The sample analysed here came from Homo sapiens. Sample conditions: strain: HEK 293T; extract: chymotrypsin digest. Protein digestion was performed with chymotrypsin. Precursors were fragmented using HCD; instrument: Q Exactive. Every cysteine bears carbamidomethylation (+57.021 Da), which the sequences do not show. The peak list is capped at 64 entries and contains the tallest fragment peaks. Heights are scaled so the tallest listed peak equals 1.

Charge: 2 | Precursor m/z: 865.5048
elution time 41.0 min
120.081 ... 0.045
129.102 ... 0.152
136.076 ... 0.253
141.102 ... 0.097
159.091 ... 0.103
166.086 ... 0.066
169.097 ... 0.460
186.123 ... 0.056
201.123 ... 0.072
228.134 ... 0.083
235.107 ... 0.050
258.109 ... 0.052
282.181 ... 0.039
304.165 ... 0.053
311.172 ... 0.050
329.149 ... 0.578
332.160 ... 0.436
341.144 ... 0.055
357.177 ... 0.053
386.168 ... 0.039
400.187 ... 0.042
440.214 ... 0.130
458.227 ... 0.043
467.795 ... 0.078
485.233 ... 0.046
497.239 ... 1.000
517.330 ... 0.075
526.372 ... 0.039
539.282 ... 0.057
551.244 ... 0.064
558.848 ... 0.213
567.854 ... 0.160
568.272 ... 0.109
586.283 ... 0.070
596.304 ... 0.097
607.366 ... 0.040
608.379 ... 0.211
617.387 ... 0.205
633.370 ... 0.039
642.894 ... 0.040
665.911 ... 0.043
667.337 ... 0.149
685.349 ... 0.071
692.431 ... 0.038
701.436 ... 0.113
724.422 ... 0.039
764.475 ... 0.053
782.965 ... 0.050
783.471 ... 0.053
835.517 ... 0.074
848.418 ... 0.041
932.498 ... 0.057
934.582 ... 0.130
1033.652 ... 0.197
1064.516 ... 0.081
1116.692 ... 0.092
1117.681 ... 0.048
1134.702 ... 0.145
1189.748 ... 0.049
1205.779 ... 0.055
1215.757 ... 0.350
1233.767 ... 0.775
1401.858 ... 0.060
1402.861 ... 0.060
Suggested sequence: LGKKVTHAVVTVPAYF
Estimated confidence: high
PTMs: none | Chemical formula: C83H132N20O20 | Precursor mass error: +1.4 ppm | Bonds covered: 10 of 15 | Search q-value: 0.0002 | Protein: Endoplasmic reticulum chaperone BiP (HSPA5, P11021) | Location: 161-176 | Organism: Homo sapiens | Measured neutral mass: 1728.995 Da | Stretches of unproven order: L1-V5, T6-H7
Peaks accounted for:
120.08,immonium F
136.08,immonium Y
141.10,PA-CO internal
166.09,y1
169.10,PA internal
186.12,GK internal
201.12,VT internal
235.11,AY internal
282.18,b3-NH3
329.15,y2
332.16,PAY internal
400.19,y3
467.80,b9^2
497.24,y4
517.33,b10^2
526.37,b5
558.85,b11-H2O^2
567.85,b11^2
596.30,y5
608.38,b12-H2O^2
617.39,b12^2
665.91,b13^2
692.43,b14-H2O^2
701.44,b14^2
764.48,b7
782.97,b15^2
783.47,b15^2 13C
835.52,b8
934.58,b9
1033.65,b10
1116.69,b11-H2O
1117.68,b11-NH3
1134.70,b11
1205.78,a12
1215.76,b12-H2O
1233.77,b12
1401.86,b14
1402.86,b14 13C